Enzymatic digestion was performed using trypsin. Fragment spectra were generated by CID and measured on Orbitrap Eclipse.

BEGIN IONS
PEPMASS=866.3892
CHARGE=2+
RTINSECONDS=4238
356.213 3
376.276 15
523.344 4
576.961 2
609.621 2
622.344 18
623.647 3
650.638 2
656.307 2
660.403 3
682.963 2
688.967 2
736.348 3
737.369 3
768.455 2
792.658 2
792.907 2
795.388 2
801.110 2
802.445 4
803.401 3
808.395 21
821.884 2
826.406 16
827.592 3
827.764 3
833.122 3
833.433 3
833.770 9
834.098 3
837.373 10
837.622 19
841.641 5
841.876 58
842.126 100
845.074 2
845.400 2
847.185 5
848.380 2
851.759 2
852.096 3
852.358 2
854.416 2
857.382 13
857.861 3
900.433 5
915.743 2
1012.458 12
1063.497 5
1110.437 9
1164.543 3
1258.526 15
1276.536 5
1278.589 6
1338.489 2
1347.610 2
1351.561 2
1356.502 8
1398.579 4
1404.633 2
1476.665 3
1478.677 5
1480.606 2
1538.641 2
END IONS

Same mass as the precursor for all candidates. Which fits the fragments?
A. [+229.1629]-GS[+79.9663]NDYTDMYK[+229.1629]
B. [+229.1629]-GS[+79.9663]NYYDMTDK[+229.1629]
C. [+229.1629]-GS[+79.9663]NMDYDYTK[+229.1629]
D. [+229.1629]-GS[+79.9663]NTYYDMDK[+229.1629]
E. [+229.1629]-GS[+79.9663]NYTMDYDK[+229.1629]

D, that is, [+229.1629]-GS[+79.9663]NTYYDMDK[+229.1629]. Ion matches (b and y): 4 for A, 4 for B, 4 for C, 9 for D and 5 for E.

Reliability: 98%
Annotation: y3 (622.344); y1 (376.276); b9-H3PO4 (1258.526); prec-H2O++ (857.382); b7-H3PO4 (1012.458); b7 (1110.437); b9 (1356.502); y8 (1278.589); y6 (1063.497); y5 (900.433); y4 (737.369); b2-H3PO4 (356.213); y7 (1164.543); y9-H3PO4 (1347.610); b9-H2O (1338.489)